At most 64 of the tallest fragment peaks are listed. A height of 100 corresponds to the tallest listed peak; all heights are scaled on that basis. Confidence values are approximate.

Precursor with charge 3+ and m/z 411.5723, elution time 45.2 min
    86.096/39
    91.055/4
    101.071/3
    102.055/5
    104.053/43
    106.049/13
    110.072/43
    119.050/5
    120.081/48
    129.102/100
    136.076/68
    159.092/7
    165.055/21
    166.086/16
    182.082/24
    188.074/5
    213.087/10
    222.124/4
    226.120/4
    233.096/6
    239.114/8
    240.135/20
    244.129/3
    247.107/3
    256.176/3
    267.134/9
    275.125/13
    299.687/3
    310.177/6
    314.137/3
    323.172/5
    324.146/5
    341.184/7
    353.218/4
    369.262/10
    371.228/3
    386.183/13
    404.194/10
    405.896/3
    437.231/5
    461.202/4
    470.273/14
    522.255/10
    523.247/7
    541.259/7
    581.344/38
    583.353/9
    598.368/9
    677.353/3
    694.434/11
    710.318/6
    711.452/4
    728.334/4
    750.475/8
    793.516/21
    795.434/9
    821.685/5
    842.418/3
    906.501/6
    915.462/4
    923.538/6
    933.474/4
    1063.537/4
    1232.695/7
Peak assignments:
182.082  y1 +Y
310.177  y2 +K
522.255  y4 +PD
598.368  b5
299.687  b5 2+
711.452  b6 +L
923.538  b8 +PD
581.344  b5-NH3
694.434  b6-NH3
906.501  b8-NH3
405.896  prec-NH3 3+
1232.695  prec
341.184  int. PDK
470.273  int. VRVD
86.096  Imm-L/I
136.076  Imm-Y
Candidates, best first:
#1 KVRVDLPDKY, probable, 90%
Formula: C56H93N15O16 | Theoretical neutral mass: 1231.6925 Da | Intensity explained: 32% | Bond coverage: 4 of 9 | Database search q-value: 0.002 | Organism: Homo sapiens

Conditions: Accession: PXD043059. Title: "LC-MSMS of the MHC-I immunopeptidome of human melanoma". Sample origin: Homo sapiens. Measurement was carried out with no protease digestion. Instrument for these spectra: orbitrap.